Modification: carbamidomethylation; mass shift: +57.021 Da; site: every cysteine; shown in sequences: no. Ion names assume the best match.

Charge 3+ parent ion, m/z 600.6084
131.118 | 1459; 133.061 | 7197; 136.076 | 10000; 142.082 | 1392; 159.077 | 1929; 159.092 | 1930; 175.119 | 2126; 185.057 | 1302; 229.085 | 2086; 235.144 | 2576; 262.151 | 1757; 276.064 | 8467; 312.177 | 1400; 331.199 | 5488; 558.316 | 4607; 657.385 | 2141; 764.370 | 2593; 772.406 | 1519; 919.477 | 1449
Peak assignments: 175.119 y1; 312.177 y2; 558.316 y4; 657.385 y5; 772.406 y6; 919.477 y7; 276.064 b2; 159.077 internal GT; 136.076 imm Y
Matches:
- DCLGTGYNFDVFVHR (secure, 99%)
Molecular formula: C80H114N22O24S | Share of listed intensity explained: 55% | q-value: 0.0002 | Protein match: NADH dehydrogenase [ubiquinone] flavoprotein 1, mitochondrial (nuo-1, Q17880) | Position in protein: 196-210 | Order taken from the database: D1-C2, L3-N8, F12-V13

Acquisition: The origin of the sample is Caenorhabditis elegans. Sample details: material: whole animals, neuronal proteins labelled by TurboID; genotype: pan-neuronal pkc-1(A160E) gain of function; pan-neuronal TurboID; time: young adult; extract: streptavidin-enriched proteins, total peptides. Proteolysis: trypsin. Setup: Q Exactive HF, HCD.